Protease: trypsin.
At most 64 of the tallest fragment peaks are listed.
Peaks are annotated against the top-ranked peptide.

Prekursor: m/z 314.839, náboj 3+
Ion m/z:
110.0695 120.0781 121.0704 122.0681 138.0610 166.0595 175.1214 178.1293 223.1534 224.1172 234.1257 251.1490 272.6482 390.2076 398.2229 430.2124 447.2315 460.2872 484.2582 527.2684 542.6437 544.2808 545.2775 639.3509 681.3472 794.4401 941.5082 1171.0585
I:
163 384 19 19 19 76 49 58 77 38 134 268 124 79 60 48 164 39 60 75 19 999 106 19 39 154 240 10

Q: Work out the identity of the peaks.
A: 175.1214 = y1, 224.1172 = y4++, 272.6482 = y5++, 390.2076 = y3, 430.2124 = y4-NH3, 447.2315 = y4, 527.2684 = y5-NH3, 544.2808 = y5, 545.2775 = y5 isotope

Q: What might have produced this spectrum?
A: STLPPGNTR [0.90]; else FLHPGSQR picked at isotope +1 [0.05]
Different peptides fit this precursor.

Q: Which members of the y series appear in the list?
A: y1, y3, y4 and y5.